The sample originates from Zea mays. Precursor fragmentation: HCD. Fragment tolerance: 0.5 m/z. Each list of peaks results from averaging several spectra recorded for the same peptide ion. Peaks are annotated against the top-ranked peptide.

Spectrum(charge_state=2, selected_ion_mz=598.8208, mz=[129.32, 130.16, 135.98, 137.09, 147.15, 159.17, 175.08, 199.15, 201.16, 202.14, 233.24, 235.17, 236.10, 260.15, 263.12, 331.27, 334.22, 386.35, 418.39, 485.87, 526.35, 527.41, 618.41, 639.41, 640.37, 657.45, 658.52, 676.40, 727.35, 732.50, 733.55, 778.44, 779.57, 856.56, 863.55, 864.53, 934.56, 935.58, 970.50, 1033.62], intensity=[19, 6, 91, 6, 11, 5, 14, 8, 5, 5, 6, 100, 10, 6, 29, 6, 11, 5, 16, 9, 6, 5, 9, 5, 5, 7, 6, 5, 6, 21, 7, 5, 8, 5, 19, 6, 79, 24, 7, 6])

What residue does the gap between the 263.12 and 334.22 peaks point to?
The gap is 71.10, which matches alanine (A), residue mass 71.04.

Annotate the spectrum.
y1 +K = 147.15; y2 +L = 260.15; y3 +A = 331.27; y4 +S = 418.39; y6 +SI = 618.41; y7 +N = 732.50; y8 +M = 863.55; y9 +A = 934.56; b2 +YV = 263.12; b3 +A = 334.22; b7 = 779.57; a2 = 235.17; y7 isotope = 733.55; y8 isotope = 864.53; y9 isotope = 935.58

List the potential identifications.
YVAMNSISALK (prob. 99%)